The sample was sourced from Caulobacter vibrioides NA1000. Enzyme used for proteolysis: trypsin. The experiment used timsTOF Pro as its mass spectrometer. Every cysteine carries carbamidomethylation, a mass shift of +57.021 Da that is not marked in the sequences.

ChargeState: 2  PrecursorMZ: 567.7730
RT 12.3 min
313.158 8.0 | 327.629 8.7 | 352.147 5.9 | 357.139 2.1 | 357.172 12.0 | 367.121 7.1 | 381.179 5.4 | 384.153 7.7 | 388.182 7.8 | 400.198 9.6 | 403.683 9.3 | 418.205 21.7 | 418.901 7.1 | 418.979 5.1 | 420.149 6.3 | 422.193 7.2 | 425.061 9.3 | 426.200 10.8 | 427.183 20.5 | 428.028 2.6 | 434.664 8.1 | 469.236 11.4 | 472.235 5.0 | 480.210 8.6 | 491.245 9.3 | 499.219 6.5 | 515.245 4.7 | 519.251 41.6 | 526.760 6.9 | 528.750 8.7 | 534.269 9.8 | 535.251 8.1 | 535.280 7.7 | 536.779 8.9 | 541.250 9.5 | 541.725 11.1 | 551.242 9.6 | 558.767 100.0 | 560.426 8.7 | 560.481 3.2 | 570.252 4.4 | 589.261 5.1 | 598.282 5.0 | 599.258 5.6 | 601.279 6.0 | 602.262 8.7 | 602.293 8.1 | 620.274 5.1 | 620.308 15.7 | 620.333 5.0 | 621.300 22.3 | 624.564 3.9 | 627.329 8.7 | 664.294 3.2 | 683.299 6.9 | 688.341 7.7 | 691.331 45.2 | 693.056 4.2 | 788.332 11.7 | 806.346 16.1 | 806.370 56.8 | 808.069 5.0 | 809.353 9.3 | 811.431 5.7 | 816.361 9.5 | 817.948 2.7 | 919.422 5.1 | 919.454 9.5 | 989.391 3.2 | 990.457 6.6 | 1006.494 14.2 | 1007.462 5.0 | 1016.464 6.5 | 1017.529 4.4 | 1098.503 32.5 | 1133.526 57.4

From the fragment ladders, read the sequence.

The neutral mass calculated from the precursor m/z 567.7730 and charge 2+ is 1133.531 Da.

y series, C-terminal residue first, counted from water plus a proton (19.018):
y? 418.205: +399.187 = a gap of unknown composition
y? 519.251: +101.046 = T
y? 620.308: +101.057 = T
y? 691.331: +71.023 = A
y? 806.370: +115.039 = D
y? 919.454: +113.084 = L/I
y? 1006.494: +87.040 = S
End of the y ladder to MH+: 128.04 = Q

What the steps support is QSLDATT<399.187>; they leave the rest open. Mass does not tell L from I, so L stands for either.

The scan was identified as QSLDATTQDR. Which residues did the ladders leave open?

399.187 = QDR (calculated 399.187)
Peptide mass: 1133.531 Da (calculated).

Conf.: 99%
Labelled peaks: 418.205 = y_3, 519.251 = y_4, 620.308 = y_5, 691.331 = y_6, 806.370 = y_7, 403.683 = y_7(2+), 919.454 = y_8, 1006.494 = y_9, 515.245 = b_5, 400.198 = y_3-H2O, 602.293 = y_5-H2O, 426.200 = b_4-H2O, 427.183 = b_4-NH3, 598.282 = b_6-H2O, 599.258 = b_6-NH3, 558.767 = prec-H2O(2+)